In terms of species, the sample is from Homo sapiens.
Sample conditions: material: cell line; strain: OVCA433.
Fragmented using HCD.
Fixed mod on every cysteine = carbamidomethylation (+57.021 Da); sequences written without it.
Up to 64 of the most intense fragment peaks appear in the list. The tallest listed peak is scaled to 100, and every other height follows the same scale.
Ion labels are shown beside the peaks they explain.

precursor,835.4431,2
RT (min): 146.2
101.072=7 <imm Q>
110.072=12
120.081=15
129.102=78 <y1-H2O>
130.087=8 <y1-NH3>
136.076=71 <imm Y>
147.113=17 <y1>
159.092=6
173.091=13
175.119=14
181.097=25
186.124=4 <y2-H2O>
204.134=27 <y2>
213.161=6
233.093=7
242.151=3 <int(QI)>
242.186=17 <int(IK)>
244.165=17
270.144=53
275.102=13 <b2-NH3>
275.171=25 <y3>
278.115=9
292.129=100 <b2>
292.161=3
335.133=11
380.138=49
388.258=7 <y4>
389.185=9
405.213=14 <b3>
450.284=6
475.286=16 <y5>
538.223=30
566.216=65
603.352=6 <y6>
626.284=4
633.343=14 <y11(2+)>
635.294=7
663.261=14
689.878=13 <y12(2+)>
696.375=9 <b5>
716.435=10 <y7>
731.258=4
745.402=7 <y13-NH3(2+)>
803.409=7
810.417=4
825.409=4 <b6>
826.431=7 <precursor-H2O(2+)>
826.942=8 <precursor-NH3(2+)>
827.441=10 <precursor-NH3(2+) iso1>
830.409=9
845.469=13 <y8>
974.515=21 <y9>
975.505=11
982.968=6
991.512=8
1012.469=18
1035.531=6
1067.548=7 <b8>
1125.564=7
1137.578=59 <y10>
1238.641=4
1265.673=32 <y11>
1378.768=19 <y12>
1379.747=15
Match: YQIKYEELQSLAGK, 0.99
Mods: none | Theoretical neutral mass: 1668.8723 Da | Bonds covered: 12 of 13 | From protein: Keratin, type II cytoskeletal 8 (KRT8, P05787) | Position in protein: 282-295 | Organism: Homo sapiens | Observed mass: 1668.872 Da | Residues whose order the peaks leave open: Y1-Q2